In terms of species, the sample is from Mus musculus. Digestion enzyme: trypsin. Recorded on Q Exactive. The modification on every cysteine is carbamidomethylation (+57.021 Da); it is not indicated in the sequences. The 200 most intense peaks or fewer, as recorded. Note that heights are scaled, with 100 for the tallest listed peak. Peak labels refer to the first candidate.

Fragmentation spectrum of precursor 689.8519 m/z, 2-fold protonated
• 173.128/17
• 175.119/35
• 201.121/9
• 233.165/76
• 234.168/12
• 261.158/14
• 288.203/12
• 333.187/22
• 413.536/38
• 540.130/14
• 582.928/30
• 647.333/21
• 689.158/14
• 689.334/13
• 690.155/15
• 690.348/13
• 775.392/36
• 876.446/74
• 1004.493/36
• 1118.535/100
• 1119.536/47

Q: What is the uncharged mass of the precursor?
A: The value is 1377.689 Da, the product of (m/z − 1.00728) and 2.

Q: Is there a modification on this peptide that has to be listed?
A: No, none.

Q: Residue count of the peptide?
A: Peptide length = 11 residues.

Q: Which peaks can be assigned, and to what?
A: 175.119 y1 | 288.203 y2 | 647.333 y5 | 775.392 y6 | 876.446 y7 | 1004.493 y8 | 1118.535 y9 | 261.158 b2 | 233.165 a2 | 234.168 a2 isotope | 1119.536 y9 isotope

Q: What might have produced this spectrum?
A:
  FINQTQTEEIR (secure)

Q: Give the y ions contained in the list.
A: y1, y2, y5, y6, y7, y8 and y9.